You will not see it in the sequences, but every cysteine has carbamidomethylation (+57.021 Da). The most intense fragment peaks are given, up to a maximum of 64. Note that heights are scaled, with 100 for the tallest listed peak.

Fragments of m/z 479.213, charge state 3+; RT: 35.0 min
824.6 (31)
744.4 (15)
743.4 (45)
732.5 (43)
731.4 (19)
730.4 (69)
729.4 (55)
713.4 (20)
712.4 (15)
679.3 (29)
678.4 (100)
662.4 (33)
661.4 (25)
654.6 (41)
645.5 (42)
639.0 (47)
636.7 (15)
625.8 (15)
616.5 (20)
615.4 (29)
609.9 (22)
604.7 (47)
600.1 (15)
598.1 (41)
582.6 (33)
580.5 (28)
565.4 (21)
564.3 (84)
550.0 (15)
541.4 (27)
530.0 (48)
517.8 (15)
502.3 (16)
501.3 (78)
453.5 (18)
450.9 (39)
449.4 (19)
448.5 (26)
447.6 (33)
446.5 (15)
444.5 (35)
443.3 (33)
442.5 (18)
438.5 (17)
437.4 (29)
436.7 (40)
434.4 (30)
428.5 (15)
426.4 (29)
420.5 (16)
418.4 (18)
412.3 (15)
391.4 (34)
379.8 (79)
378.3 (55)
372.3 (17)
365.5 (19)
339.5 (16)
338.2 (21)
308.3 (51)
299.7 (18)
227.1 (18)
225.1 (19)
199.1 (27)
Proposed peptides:
1. SHIYPCNWCAK (0.99)
Modifications: only the fixed ones | Elemental formula: C63H90N18O17S2 | Calculated mass: 1434.6173 Da | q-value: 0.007 | Source protein: Mitochondrial FAD-linked sulfhydryl oxidase ERV1 (ERV1, P27882) | Protein positions: 125-135 | Precursor neutral mass: 1434.617 Da | Termini: one end was not made by the enzyme | Residues whose order the peaks leave open: S1-H2
Labelled peaks: 378.3 [y3] | 564.3 [y4] | 678.4 [y5] | 550.0 [y8++] | 225.1 [b2] | 338.2 [b3] | 501.3 [b4] | 299.7 [b5++] | 379.8 [b6++] | 436.7 [b7++] | 530.0 [b8++] | 609.9 [b9++] | 645.5 [b10++] | 502.3 [b4 M+1] | 565.4 [y4 M+1] | 679.3 [y5 M+1]

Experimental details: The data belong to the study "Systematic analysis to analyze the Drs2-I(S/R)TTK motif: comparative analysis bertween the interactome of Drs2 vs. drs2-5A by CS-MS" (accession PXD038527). The sample comes from Saccharomyces cerevisiae. The sample: material: cells; treatment: DSSO crosslinking 2.5 mM; extract: GFP-Trap pull-down. The sample was digested using trypsin. The fragmentation method was CID, and the measurements were made on LTQ Orbitrap Velos. Low-resolution MS/MS; allow 0.5 m/z on fragment masses.